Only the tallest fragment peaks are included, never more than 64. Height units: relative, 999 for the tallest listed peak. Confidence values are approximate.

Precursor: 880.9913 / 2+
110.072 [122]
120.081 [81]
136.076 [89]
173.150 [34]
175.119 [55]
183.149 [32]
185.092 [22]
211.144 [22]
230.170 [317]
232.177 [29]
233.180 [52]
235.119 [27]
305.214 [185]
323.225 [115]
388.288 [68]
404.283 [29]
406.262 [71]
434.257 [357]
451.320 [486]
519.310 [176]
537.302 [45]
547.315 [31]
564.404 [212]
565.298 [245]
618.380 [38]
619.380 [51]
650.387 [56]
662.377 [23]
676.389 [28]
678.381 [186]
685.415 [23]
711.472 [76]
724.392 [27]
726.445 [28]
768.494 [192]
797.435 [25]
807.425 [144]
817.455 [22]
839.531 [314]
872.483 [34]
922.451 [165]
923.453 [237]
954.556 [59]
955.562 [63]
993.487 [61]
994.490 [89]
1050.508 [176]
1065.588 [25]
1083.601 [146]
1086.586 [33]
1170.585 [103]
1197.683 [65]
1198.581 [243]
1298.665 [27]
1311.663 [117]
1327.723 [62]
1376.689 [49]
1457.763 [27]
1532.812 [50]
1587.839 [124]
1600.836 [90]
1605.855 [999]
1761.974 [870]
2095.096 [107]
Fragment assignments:
120.081 immonium F
305.214 whole tag
406.262 a1
434.257 b1
451.320 y1
537.302 a2
564.404 y2
565.298 b2
650.387 a3
678.381 b3
711.472 y3
768.494 y4
807.425 b4
839.531 y5
872.483 parent-NH3^2
922.451 b5
954.556 y6
955.562 y6 iso1
993.487 b6
1050.508 b7
1065.588 y7-H2O
1083.601 y7
1327.723 y9
Match: [+304.2071]-EMIEDAGFLK[+304.2071], near certain
Molecular formula: C67[13C]14H131N13[15N]4O23S
Mass error: +0.3 ppm
Explained intensity: 42%
Bonds covered: 9 of 9
Measured neutral mass: 1759.968 Da

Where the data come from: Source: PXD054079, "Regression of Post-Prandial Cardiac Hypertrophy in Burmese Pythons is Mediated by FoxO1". Organism(s): Python bivittatus. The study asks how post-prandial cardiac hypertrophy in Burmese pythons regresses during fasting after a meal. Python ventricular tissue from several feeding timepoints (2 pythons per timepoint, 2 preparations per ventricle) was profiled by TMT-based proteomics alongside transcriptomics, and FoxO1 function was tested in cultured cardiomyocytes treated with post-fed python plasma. Sample details: material: heart ventricle tissue; mixed: pooled feeding timepoints (TMT multiplex). The peptides come from proteins digested with trypsin. Spectrometer: Q Exactive HF-X. Processing: isotope clusters collapsed and converted to charge 1; other peaks left as measured.